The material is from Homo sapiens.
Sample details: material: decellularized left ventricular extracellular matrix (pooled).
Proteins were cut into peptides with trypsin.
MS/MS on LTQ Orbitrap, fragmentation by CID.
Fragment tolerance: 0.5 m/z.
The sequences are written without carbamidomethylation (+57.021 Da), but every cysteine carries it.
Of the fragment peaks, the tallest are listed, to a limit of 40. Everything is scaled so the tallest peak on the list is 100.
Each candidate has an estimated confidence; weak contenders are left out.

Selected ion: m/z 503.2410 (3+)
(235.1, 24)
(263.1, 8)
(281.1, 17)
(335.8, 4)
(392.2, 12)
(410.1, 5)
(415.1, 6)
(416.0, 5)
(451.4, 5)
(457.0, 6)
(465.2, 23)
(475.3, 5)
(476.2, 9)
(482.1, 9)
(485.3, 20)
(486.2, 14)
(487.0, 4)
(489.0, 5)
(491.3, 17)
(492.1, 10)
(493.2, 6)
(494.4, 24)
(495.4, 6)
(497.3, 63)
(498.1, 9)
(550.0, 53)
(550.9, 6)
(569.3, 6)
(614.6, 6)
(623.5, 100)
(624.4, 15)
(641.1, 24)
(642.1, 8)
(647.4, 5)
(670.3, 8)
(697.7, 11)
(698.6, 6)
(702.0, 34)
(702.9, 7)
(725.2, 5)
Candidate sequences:
#1 DFM[+15.9949]SVELTDGHIK (almost certain)
PTMs: oxidation on M3 | Theoretical neutral mass: 1506.7024 Da | Mass error: -0.8 ppm | Intensity explained: 41% | Bonds covered: 7 of 12 | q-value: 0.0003 | Source protein: Laminin subunit alpha-2 (LAMA2, P24043) | Location: 2387-2399 | Organism: Homo sapiens | Measured neutral mass: 1506.701 Da
Peak annotations:
(235.1, 24) = a2
(263.1, 8) = b2
(281.1, 17) = n/a
(335.8, 4) = y6++
(392.2, 12) = y7++ or b3-H2O
(410.1, 5) = b3
(415.1, 6) = n/a
(416.0, 5) = n/a
(451.4, 5) = n/a
(457.0, 6) = y8++
(465.2, 23) = y12+++
(475.3, 5) = n/a
(476.2, 9) = n/a
(482.1, 9) = n/a
(485.3, 20) = n/a
(486.2, 14) = n/a
(487.0, 4) = n/a
(489.0, 5) = n/a
(491.3, 17) = n/a
(492.1, 10) = n/a
(493.2, 6) = n/a
(494.4, 24) = n/a
(495.4, 6) = n/a
(497.3, 63) = n/a
(498.1, 9) = n/a
(550.0, 53) = y10++
(550.9, 6) = n/a
(569.3, 6) = y5
(614.6, 6) = n/a
(623.5, 100) = y11++
(624.4, 15) = n/a
(641.1, 24) = n/a
(642.1, 8) = n/a
(647.4, 5) = n/a
(670.3, 8) = y6
(697.7, 11) = n/a
(698.6, 6) = n/a
(702.0, 34) = n/a
(702.9, 7) = n/a
(725.2, 5) = b6